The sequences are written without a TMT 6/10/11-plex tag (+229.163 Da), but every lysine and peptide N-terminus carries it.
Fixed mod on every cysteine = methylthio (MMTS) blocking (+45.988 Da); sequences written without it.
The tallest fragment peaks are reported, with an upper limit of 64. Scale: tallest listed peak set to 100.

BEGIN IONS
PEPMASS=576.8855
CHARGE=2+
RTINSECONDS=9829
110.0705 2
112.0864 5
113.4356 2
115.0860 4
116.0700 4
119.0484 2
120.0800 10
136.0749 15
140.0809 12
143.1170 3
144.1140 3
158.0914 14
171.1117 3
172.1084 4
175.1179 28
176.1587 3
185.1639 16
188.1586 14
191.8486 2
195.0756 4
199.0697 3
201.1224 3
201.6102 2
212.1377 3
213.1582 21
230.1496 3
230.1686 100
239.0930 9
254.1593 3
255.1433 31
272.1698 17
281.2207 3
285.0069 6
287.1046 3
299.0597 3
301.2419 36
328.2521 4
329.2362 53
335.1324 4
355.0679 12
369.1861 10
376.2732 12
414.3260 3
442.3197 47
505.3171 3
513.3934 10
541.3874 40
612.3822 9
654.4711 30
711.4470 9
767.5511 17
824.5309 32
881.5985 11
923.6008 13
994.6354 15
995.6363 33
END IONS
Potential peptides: {"VLVLLNPR": "99%"}
Molecular formula: C51[13C]4H98N13[15N]O12 | Explained intensity: 71% | Organism: Rattus norvegicus
Fragment annotation:
intact tag	230.1686
b1	329.2362
b2	442.3197
b3	541.3874
a1	301.2419
y7	824.5309
y2-NH3	255.1433
b4	654.4711
y1	175.1179
int. LV	213.1582
b5	767.5511
y2	272.1698
int. LV-CO	185.1639
y1-NH3	158.0914
b6	881.5985
a3	513.3934
y3-NH3	369.1861
y5	612.3822
y6	711.4470
Imm-R-NH3	112.0864
a2	414.3260
y2-H2O	254.1593

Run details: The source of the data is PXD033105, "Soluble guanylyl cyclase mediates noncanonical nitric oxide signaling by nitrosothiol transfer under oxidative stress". Species listed for the study: Mus musculus and Rattus norvegicus. Protease used: trypsin. Instrument for these spectra: Q Exactive HF.